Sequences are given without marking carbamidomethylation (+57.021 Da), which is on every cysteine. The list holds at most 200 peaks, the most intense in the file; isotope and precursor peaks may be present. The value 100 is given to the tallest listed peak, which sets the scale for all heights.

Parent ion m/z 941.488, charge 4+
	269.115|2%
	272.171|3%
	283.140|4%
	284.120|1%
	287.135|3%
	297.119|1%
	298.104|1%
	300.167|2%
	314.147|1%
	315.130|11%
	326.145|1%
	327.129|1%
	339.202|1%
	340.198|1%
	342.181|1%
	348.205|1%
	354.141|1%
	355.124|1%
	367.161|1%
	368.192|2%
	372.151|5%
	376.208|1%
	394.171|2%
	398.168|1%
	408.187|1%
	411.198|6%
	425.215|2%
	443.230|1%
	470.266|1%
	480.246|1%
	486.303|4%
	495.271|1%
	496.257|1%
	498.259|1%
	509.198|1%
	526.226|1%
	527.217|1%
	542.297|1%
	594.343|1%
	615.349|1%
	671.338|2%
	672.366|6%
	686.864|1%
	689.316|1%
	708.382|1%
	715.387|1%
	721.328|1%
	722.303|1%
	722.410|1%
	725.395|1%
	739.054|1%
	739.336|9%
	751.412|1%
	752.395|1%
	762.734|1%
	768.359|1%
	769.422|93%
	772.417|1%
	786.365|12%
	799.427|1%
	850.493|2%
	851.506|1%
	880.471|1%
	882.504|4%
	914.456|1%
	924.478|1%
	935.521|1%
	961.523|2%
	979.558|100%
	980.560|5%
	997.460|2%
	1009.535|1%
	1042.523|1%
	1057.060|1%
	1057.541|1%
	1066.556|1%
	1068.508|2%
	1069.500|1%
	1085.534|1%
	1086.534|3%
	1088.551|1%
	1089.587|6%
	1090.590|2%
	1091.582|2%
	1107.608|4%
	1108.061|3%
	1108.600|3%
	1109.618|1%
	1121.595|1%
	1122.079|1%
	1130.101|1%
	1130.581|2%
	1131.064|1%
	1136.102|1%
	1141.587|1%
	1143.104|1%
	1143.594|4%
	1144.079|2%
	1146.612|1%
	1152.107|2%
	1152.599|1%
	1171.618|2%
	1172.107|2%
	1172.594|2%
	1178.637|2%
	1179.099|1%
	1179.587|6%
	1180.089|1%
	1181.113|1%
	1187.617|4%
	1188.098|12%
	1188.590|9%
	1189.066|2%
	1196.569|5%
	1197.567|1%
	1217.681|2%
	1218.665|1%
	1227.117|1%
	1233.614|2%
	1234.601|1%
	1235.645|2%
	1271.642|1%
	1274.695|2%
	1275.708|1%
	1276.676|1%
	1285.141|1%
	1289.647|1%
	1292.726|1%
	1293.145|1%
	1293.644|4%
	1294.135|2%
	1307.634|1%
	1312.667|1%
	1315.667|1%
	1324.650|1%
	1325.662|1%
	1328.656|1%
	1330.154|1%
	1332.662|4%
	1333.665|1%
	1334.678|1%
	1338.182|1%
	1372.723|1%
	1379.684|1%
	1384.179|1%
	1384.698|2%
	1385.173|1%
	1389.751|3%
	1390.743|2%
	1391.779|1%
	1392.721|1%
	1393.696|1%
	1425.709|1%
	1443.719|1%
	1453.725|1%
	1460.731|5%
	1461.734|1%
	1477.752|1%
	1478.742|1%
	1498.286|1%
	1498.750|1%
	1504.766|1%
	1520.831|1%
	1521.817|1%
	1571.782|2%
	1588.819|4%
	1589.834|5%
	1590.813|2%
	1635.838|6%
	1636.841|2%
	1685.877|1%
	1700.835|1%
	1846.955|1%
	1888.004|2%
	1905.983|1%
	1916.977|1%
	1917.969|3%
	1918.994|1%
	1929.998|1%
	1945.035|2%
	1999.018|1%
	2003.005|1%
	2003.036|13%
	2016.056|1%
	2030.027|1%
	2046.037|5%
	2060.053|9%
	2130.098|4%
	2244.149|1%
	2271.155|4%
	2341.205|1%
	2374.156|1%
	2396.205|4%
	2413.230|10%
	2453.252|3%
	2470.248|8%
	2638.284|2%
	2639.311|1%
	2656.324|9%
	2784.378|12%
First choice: (+42.01)-SNAGPGNVPLHFVQKPPFTVEDPNAQPIPGETIPR (prob. 99%)
Modified residues: acetylation on the N-terminus | Matched intensity: 63% | Bond coverage: 23 of 34 | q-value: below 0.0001 | Organism: Sordaria macrospora
Assigned peaks: y2 272.171; y4 486.303; y5 615.349; y6 672.366; y7 769.422; y8 882.504; y9 979.558; y10 1107.608; y13 1389.751; y14 1504.766; y21^2 1152.107; b3 315.130; b4 372.151; b6 526.226; b8 739.336; b11 1086.534; b12 1233.614; b13 1332.662; b14 1460.731; b15 1588.819; b16 1685.877; b18 1929.998; b20 2130.098; b22 2374.156; b24^2 1293.145; b25 2656.324; b25^2 1328.656; b26 2784.378; y7-H2O 751.412; y7-NH3 752.395; y7-H2O^2 376.208; y12-H2O 1274.695; y13-NH3 1372.723; y13-NH3^2 686.864; y19-H2O 2060.053; y21-H2O^2 1143.104; y21-NH3^2 1143.594; y22-H2O 2413.230; b3-H2O 297.119; b3-NH3 298.104; b4-H2O 354.141; b4-NH3 355.124; b6-NH3 509.198; b8-H2O 721.328; b8-NH3 722.303; b15-NH3 1571.782; b23-H2O 2453.252; b23-H2O^2 1227.117; b25-H2O 2638.284; b26-NH3^2 1384.179; a3 287.135; internal PNA 283.140; internal NAQ 314.147; internal GPGN 326.145; internal DPN 327.129; internal QPI 339.202; internal PPF 342.181; internal PLH 348.205; internal PGNV 368.192; internal DPNA 398.168; internal PNAQ 411.198; internal PPFT 443.230; internal PLHF 495.271; internal PGETI 498.259; internal PPFTV 542.297; internal PLHFV 594.343; internal PPFTVE 671.338; internal PFTVED 689.316; y9 iso1 980.560; y12-H2O iso1 1275.708; b13 iso1 1333.665; b13 iso2 1334.678; y13 iso1 1390.743; b14 iso1 1461.734; b15 iso1 1589.834

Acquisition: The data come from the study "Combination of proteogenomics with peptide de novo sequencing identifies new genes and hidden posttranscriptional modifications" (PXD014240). Organism: Sordaria macrospora. Experimental condition: strain: R19027 (wild type); genotype: wild type; genome: PRJNA391581; material: mycelium; time: 7 days; medium: BMM liquid medium; method: trypsin digestion, pH 8. The digest was prepared with trypsin.